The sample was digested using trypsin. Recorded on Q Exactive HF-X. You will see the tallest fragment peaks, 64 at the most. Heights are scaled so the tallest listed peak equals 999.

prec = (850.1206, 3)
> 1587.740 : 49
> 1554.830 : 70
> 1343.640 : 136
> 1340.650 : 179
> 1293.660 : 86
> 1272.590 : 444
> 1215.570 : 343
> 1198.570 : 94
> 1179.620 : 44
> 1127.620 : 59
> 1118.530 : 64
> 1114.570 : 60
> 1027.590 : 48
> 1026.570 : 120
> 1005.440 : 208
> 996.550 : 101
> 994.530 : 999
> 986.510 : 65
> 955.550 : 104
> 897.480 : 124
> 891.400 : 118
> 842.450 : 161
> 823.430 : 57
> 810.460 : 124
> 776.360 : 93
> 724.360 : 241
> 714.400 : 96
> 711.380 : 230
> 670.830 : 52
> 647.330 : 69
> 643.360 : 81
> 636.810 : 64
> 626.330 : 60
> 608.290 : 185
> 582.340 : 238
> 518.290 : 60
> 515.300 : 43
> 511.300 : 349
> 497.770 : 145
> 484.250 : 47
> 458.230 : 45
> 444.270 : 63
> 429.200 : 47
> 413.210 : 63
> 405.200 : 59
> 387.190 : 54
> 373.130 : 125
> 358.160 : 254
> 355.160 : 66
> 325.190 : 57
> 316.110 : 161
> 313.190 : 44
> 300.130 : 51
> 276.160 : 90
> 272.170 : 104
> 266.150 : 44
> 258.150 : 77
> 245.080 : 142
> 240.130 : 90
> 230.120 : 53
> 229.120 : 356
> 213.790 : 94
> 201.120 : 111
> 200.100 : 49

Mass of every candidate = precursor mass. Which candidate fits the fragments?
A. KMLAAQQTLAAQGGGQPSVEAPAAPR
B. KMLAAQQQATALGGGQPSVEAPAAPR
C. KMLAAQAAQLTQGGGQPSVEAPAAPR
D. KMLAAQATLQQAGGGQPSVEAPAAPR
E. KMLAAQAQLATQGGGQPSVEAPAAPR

Candidate E. For the b and y ions, the match counts are 17 for A, 16 for B, 19 for C, 17 for D and 21 for E.

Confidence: probable
Assigned peaks: y2 (272.17), y5 (511.30), y6 (582.34), y7 (711.38), y8 (810.46), y9 (897.48), y10 (994.53), y10++ (497.77), y12 (1179.62), y14 (1293.66), y14++ (647.33), b4 (444.27), b5 (515.30), b5++ (258.15), b6 (643.36), b7 (714.40), b8 (842.45), b9 (955.55), b10 (1026.57), b11 (1127.62), b16 (1554.83), b6-NH3 (626.33), b8-NH3++ (413.21), int VE (229.12), int QGGG (300.13), int AQL (313.19), int SVEA (387.19)